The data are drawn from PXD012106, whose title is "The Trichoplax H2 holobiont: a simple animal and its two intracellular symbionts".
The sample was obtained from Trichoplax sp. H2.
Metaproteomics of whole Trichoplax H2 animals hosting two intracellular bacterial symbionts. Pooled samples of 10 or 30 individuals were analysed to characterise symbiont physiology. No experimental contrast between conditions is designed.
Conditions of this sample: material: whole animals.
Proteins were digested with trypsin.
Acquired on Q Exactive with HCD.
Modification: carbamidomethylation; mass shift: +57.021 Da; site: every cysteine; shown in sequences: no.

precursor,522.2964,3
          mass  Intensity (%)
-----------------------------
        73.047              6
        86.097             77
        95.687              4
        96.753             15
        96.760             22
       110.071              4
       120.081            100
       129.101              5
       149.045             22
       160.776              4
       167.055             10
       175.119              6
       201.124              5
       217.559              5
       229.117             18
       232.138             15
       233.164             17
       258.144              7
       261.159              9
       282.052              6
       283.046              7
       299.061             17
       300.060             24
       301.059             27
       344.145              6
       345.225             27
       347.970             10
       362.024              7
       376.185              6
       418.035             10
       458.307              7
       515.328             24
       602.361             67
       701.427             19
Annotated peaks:
mz,ion
175.119,y1
232.138,y2
345.225,y3
458.307,y4
515.328,y5
602.361,y6
701.427,y7
261.159,b2
233.164,a2
201.124,internal-VE-CO
229.117,internal-VE
258.144,internal-SGL
344.145,internal-VED
376.185,internal-DLF
86.097,immonium L/I
120.081,immonium F
Suggested sequence: FLVEDLFVSGLIGR
Est. probability: 99%
PTMs: none; Molecular formula: C74H117N17O20; Theoretical neutral mass: 1563.8661 Da; Bond coverage: 8 of 13; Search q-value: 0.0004; From protein: K Homology domain-containing protein (TRIADDRAFT_64399, B3SCJ7); Location: 76-89; Measured neutral mass: 1563.867 Da; Residues whose order the peaks leave open: F1-L2, V3-F7